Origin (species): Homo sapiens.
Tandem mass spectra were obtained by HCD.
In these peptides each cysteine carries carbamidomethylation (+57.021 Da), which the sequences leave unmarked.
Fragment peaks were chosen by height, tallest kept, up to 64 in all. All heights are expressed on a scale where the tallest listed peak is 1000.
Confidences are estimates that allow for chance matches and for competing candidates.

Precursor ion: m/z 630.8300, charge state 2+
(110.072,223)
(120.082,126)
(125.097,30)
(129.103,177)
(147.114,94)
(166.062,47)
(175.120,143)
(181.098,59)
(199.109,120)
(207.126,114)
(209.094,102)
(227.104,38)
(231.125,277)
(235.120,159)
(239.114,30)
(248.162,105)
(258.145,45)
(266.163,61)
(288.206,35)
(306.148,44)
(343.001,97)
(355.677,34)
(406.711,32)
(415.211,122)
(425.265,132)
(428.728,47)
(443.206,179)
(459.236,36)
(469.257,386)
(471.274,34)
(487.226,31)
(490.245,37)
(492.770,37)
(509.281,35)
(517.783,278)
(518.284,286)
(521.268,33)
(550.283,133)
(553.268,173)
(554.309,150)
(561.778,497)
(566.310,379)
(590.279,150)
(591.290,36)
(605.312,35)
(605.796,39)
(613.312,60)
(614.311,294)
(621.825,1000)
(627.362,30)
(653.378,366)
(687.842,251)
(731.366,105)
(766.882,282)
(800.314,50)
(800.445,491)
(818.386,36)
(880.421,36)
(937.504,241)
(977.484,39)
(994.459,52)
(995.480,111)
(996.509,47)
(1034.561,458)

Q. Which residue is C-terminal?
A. Arginine, i.e. R.

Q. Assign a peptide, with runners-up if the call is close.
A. {"EPPHFVEHIR": "99%"}

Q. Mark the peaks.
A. [(110.07, "Imm-H"), (120.08, "Imm-F"), (175.12, "y1"), (199.11, "a2"), (207.13, "int(PH-CO)"), (209.09, "b2-H2O"), (227.10, "b2"), (235.12, "int(PH)"), (288.21, "y2"), (306.15, "b3-H2O"), (425.27, "y3"), (443.21, "b4-H2O"), (469.26, "y7^2+"), (517.78, "y8^2+"), (518.28, "y8^2+ isotope"), (554.31, "y4"), (566.31, "y9^2+"), (590.28, "b5-H2O"), (621.83, "precursor-H2O^2+"), (653.38, "y5"), (800.45, "y6"), (818.39, "b7-H2O"), (937.50, "y7"), (1034.56, "y8")]

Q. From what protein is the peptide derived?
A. Protein N-terminal asparagine amidohydrolase (NTAN1, Q96AB6), residues 260 to 269.